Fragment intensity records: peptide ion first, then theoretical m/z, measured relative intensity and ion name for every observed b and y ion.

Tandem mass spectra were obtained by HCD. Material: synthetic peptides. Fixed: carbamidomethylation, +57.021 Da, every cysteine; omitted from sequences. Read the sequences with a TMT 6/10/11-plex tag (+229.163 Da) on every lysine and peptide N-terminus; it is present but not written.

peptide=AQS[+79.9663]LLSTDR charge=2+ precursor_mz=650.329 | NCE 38
175.119 999 y1
290.146 50 y2
301.207 270 b1
391.194 70 y3
429.266 180 b2
478.226 170 y4
591.310 100 y5
704.394 140 y6
709.348 20 b4
822.432 40 b5
1125.539 10 b8

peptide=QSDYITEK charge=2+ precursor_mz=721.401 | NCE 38
358.229 410 b1
376.276 999 y1
445.261 130 b2
505.318 210 y2
560.288 949 b3
606.366 509 y3
719.450 190 y4
723.351 460 b4
836.435 320 b5
882.513 400 y5
937.483 120 b6
997.540 100 y6
1066.525 180 b7
1084.572 260 y7

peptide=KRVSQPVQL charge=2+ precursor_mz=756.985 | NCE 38
132.102 20 y1
260.160 220 y2
359.229 30 y3
456.282 170 y4
465.318 130 b4++
529.348 609 b5++
577.874 490 b6++
587.428 60 b1
627.408 889 b7++
691.438 999 b8++
743.529 30 b2
926.542 50 y8
929.630 40 b4
1057.688 190 b5
1253.809 90 b7

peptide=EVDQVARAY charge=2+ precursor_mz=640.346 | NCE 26
182.081 40 y1
253.118 80 y2
359.213 190 b1
458.281 70 b2
514.290 599 b7++
549.809 380 b8++
573.308 939 b3
579.325 40 y5
701.367 250 b4
707.383 999 y6
800.435 250 b5
822.410 120 y7
871.472 140 b6
921.479 330 y8

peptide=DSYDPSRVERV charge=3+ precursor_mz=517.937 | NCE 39
118.086 10 y1
274.187 50 y2
329.703 20 y5++
345.197 130 b1
373.219 110 y6++
403.230 60 y3
421.746 999 y7++
432.229 160 b2
502.298 40 y4
595.292 80 b3
604.307 20 y10++
639.812 10 b9++
710.319 450 b4

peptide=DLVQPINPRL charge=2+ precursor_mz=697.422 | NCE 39
288.203 20 y2
345.197 999 b1
385.256 230 y3
458.281 629 b2
499.299 60 y4
557.350 599 b3
631.875 80 b9++
685.408 799 b4
709.436 260 y6
782.461 70 b5
837.494 110 y7
895.545 70 b6
936.562 200 y8
1009.588 60 b7
1049.647 240 y9

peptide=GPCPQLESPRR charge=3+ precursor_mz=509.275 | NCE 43
175.119 480 y1
214.640 50 y3++
258.156 200 y4++
287.192 460 b1
322.677 20 y5++
331.220 10 y2
379.219 40 y6++
384.244 60 b2
428.273 70 y3
443.249 10 y7++
491.775 120 y8++
515.305 120 y4
544.275 999 b3
571.790 20 y9++
620.317 50 y10++
644.347 90 y5
676.353 50 b10++
757.432 60 y6
769.386 140 b5
882.471 20 b6
885.490 20 y7
982.543 40 y8
1011.513 20 b7